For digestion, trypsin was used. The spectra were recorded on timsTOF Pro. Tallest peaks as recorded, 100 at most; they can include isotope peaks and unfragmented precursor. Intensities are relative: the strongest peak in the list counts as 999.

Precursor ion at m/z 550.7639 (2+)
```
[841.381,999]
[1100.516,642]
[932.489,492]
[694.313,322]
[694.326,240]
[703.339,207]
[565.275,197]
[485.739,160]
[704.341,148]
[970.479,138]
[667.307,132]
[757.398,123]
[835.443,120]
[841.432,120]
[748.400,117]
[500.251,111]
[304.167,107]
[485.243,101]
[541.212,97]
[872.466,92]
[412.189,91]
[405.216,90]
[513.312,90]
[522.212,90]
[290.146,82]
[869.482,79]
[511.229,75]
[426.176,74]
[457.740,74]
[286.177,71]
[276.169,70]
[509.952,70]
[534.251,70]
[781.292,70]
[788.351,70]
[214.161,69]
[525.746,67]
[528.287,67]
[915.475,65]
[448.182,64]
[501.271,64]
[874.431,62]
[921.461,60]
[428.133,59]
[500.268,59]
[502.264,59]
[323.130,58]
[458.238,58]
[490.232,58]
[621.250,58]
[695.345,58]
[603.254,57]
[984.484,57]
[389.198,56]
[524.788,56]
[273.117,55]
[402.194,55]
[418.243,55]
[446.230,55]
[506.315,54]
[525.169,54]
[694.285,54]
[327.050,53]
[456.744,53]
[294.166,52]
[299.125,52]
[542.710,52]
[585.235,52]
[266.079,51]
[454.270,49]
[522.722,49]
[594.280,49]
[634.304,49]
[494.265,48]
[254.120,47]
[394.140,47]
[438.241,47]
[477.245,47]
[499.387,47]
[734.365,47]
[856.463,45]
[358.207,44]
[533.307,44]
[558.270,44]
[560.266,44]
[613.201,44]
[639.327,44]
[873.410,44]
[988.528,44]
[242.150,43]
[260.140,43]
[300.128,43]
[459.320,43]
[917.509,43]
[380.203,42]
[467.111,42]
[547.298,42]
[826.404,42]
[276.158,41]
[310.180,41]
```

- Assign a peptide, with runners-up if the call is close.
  {"MKFEFENR": 0.98}

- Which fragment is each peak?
  565.275 y4 | 694.313 y5 | 841.381 y6 | 485.243 y7++ | 260.140 b2 | 412.189 y6-H2O++ | 389.198 b3-H2O | 1100.516 prec

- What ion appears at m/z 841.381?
  m/z 841.381 = y6; the last 6 residues (FEFENR), charge 1+.

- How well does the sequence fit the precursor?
  From the calculated m/z, 550.7633, an error of +1.1 ppm follows.

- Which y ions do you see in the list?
  y4, y5, y6 and y7.